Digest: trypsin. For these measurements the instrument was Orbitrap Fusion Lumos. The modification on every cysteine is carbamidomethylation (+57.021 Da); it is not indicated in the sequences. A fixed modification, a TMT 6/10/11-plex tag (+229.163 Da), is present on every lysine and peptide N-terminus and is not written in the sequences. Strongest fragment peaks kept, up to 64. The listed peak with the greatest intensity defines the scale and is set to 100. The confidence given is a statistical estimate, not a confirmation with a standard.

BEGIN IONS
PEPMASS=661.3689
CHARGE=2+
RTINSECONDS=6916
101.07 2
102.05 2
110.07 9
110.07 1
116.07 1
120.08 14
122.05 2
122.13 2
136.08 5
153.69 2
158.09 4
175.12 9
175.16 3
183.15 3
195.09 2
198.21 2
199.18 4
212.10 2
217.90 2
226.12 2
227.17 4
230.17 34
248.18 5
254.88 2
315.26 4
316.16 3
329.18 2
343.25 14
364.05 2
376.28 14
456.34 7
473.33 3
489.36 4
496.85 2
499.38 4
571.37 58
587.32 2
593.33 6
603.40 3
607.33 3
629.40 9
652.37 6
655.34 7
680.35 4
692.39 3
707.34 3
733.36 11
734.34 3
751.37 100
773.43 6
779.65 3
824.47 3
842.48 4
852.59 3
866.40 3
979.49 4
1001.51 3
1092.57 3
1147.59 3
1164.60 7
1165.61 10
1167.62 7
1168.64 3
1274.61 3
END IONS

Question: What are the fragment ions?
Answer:
ion	m/z
y1	175.12
y7	751.37
y8	866.40
y9	979.49
b1	343.25
b2	456.34
b3	571.37
b6	842.48
y1-NH3	158.09
y3-NH3	316.16
y7-H2O	733.36
y7-NH3	734.34
b6-H2O	824.47
a1	315.26
prec-H2O++	652.37
imm. F	120.08
tag ion	230.17

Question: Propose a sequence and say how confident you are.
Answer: LLDPSSFTGR 99%

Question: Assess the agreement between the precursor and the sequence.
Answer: By calculation the m/z is 661.3693, which means an error of -0.6 ppm.

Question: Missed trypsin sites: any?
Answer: None.

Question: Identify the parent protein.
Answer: Adenylosuccinate lyase (ADSL, A0ABI8ADP7), residues 449 to 458.

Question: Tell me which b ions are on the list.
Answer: b1, b2, b3 and b6.